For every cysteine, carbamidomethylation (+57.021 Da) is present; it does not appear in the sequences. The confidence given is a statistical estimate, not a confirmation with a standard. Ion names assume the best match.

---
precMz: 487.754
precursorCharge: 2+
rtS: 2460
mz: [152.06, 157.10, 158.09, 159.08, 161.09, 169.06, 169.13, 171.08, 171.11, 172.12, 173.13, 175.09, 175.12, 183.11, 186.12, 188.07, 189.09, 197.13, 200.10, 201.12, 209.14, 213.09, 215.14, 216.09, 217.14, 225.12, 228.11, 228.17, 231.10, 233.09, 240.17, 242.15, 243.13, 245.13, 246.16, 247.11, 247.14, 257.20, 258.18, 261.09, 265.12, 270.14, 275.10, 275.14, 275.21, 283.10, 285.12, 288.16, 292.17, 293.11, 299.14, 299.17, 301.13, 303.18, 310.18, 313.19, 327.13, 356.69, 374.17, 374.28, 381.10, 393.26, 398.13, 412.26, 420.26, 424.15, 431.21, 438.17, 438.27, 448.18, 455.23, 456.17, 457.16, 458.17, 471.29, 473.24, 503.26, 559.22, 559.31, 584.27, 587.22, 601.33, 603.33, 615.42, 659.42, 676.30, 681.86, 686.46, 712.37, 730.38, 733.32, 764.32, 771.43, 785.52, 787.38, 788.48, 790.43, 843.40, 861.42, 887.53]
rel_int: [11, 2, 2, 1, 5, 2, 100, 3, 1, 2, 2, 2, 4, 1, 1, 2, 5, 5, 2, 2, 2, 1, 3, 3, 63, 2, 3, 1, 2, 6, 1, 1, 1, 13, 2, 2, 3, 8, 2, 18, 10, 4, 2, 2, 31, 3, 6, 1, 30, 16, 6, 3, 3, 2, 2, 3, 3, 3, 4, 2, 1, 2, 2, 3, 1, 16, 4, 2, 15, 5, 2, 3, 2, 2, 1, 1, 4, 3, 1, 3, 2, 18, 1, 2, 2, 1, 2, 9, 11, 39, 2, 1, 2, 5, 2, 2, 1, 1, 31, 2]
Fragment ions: y2 275.21; y3 438.27; y4 601.33; y5 730.38; y6 861.42; y6++ 431.21; b2 245.13; b3 374.17; y2-H2O 257.20; y2-NH3 258.18; y3-H2O 420.26; y5-H2O 712.37; y5-H2O++ 356.69; y6-H2O 843.40; a2 217.14; int MEY 424.15; int YYK 455.23; int EYY 456.17; int EYYK 584.27; int MEYY 587.22
Candidate: LMEYYKK - firm
PTMs: none; Explained intensity: 42%; Organism: Ruegeria pomeroyi; Residues the ladder does not order: none

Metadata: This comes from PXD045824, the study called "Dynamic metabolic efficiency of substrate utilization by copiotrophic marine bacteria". Species listed for the study: Alteromonas macleodii and Ruegeria pomeroyi DSS-3. Experimental condition: strain: DSS-3; material: cells; medium: glucose + acetate. Protease for the digest: trypsin. Measured on Orbitrap Fusion.